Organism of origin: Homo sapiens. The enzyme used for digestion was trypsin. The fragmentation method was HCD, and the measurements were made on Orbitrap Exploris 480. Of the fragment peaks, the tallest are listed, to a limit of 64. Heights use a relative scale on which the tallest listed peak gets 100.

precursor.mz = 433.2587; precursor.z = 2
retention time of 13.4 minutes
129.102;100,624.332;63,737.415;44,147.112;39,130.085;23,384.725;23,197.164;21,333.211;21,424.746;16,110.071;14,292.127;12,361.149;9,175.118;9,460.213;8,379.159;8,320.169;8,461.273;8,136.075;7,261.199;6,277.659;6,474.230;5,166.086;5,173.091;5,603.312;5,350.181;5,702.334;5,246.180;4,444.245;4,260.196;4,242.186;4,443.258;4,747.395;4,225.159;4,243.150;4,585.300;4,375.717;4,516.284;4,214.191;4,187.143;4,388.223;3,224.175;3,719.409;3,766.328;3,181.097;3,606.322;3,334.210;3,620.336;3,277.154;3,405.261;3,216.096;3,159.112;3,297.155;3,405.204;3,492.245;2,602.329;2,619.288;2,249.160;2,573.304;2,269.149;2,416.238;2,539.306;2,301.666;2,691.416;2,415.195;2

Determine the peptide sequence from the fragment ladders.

Neutral mass 864.503 Da (precursor m/z 433.2587, 2+).

y series | from C-terminus | start H2O + H+ (19.018):
y1 147.112: +128.094 = K
y2 246.180: +99.068 = V
y3 333.211: +87.031 = S
y4 461.273: +128.062 = Q
y5 624.332: +163.059 = Y
y6 737.415: +113.083 = L/I
Spacing between the final y ion and MH+: 128.10 = K

b-ion series, N-terminus onward, starting at 1.007 (a proton):
b2 242.186: +241.179 = a gap (could be K + L/I, in either order)
b 620.336: +378.150 = an unresolved gap
b 719.409: +99.073 = V
(MH+ - H2O) less the final b ion: 128.09 = K

The spectrum matches KIYQSVK, whose calculated mass is 864.507 Da. These steps cannot tell L from I.

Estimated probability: 0.99
Fragment assignments: y1-18 = 129.102; y1-17 = 130.085; imm(Y) = 136.075; y1 = 147.112; a2 = 214.191; internal-QS = 216.096; b2-18 = 224.175; b2-17 = 225.159; b2 = 242.186; y2 = 246.180; internal-IY-28 = 249.160; internal-IY = 277.154; internal-YQ = 292.127; b5-18^2 = 301.666; y3 = 333.211; internal-YQS-18 = 361.149; internal-YQS = 379.159; b3-17 = 388.223; parent-17^2 = 424.746; y4-18 = 443.258; y4-17 = 444.245; y4 = 461.273; internal-IYQS = 492.245; b4-17 = 516.284; b5-18 = 602.329; b5-17 = 603.312; y5-18 = 606.322; b5 = 620.336; y5 = 624.332; b6 = 719.409; y6 = 737.415